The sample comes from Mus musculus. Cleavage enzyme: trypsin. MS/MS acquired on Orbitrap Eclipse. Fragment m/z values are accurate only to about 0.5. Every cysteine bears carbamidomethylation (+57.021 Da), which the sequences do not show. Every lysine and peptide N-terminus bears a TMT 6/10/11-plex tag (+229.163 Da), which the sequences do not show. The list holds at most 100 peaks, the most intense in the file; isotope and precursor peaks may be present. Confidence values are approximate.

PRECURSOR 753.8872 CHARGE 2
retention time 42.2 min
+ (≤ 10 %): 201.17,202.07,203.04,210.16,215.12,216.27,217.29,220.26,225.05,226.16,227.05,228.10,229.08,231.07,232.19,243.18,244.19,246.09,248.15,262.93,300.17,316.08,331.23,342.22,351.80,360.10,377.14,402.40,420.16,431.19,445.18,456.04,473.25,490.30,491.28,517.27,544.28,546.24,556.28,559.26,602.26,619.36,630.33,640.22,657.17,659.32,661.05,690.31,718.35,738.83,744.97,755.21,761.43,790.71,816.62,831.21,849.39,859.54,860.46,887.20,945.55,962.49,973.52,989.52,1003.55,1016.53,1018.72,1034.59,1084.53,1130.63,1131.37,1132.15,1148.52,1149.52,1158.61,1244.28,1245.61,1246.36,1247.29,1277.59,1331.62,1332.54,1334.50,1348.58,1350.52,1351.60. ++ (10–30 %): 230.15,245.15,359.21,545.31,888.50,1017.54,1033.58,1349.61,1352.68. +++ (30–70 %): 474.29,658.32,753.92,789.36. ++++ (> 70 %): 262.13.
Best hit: EDALMVELDSR
How sure: confident
Modified residues: only the fixed ones; Elemental formula: C60[13C]4H108N15[15N]O23S; Calculated mass: 1505.7598 Da; Precursor error: -0.0 ppm; Backbone bonds with an ion: 9 of 10; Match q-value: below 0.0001; Protein match: Mucin-2 (Muc2, Q80Z19); Location: 147-157; Precursor neutral mass: 1505.760 Da
Ion assignments: y2 262.13 | b4 658.32 | b5 789.36 | b2 474.29 | b3 545.31 | y9 1033.58 | b7 1017.54 | b6 888.50 | y2-17 245.15 | b1 359.21 | b9 1245.61 | a1 331.23 | y10 1148.52 | a4 630.33 | y7 849.39 | y4 490.30 | a5 761.43 | y8 962.49 | y3 377.14 | p-18^2+ 744.97 | y6 718.35 | y4-17 473.25 | y2-18 244.19 | a6 860.46 | a7 989.52 | b4 isotope 659.32 | y9 isotope 1034.59 | y5 619.36 | y4 isotope 491.28 | b3 isotope 546.24 | y10 isotope 1149.52 | b7 isotope 1018.72